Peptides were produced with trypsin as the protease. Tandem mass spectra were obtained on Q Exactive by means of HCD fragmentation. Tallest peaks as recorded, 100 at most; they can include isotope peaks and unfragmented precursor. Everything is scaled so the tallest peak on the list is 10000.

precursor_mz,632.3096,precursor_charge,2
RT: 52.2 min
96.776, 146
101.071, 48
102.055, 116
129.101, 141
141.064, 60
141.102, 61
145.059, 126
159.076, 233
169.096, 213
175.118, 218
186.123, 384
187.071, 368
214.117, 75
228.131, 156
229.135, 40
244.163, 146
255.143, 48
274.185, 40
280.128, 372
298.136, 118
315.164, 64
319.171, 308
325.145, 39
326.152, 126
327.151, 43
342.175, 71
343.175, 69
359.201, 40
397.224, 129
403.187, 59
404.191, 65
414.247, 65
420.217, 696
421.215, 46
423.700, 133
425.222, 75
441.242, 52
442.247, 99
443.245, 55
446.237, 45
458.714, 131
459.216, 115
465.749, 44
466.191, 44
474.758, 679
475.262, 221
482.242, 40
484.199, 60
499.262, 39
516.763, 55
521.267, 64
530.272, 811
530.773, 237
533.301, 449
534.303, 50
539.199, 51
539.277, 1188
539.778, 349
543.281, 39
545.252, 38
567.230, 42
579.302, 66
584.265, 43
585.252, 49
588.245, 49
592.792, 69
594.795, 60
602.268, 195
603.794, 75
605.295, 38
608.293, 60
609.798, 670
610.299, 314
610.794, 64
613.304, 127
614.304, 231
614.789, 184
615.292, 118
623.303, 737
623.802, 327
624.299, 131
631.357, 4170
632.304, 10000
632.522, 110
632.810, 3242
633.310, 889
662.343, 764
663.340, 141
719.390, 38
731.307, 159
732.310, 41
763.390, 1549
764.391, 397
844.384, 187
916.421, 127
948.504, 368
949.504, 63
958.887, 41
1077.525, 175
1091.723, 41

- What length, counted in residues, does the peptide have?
  11 residues in total.

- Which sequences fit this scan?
  GEEK(cam)TEITGSR
How sure: 0.90

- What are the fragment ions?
  E immonium 102.055; int(GS) 145.059; a2 159.076; y1 175.118; b2 187.071; int(EK(cam)) 315.164; y3 319.171; y4-NH3 403.187; y4 420.217; y8-H2O++ 465.749; y8++ 474.758; y8++ isotope 475.262; b4-NH3 484.199; y9-H2O++ 530.272; y9-H2O++ isotope 530.773; y5 533.301; y5 isotope 534.303; y9++ 539.277; y9++ isotope 539.778; b10++ 545.252; b5-H2O 584.265; b5-NH3 585.252; y10-H2O++ 594.795; y10++ 603.794; p-H2O++ 623.303; p-H2O++ isotope 623.802; p-H2O++ 2nd isotope 624.299; p++ 632.304; p++ isotope 632.810; p++ 2nd isotope 633.310; y6 662.343; y6 isotope 663.340; y7 763.390; y7 isotope 764.391; y8 948.504; y8 isotope 949.504

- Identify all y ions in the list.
  y1, y3, y4, y5, y6, y7, y8, y9 and y10.